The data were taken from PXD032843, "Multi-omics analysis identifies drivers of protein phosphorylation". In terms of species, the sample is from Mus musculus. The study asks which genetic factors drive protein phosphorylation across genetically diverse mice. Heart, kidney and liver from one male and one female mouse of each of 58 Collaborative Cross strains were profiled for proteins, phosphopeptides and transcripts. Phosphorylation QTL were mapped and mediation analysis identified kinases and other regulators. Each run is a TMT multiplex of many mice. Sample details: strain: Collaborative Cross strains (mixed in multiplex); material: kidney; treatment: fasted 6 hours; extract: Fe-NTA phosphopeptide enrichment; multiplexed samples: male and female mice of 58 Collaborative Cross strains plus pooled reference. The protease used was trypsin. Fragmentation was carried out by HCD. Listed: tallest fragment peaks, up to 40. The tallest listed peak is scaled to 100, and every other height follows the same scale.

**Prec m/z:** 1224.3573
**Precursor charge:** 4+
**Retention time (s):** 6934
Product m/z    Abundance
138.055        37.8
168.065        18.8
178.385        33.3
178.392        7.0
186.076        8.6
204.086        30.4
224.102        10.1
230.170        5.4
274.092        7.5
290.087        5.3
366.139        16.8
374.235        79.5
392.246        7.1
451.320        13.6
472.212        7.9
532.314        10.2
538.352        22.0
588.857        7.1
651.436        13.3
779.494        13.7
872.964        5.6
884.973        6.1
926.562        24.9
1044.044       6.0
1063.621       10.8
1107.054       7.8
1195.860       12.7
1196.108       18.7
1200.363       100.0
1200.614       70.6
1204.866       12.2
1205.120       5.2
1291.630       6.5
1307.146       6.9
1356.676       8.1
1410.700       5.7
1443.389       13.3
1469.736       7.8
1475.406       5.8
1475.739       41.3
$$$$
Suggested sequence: (+304.21)-S(+79.97)PPPPEEEAK(+304.21)DEEEDQTLVNLDTYTSDLHFQISK(+304.21) [0.85]
Modified residues: a TMTpro tag on the N-terminus, phosphorylation on S1, a TMTpro tag on K10 and a TMTpro tag on K34 | Theoretical neutral mass: 4893.3943 Da | Precursor error: +1.2 ppm | Explained intensity: 18% | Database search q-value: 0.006 | Protein's organism: Mus musculus | Observed mass: 4893.400 Da | Residues whose order the peaks leave open: P2-D27
Peak annotations: y1 (451.320), b1 (472.212), y6++ (532.314), y2 (538.352), y7++ (588.857), y3 (651.436), y4 (779.494), y5 (926.562), y6 (1063.621), b21-H3PO4++ (1469.736)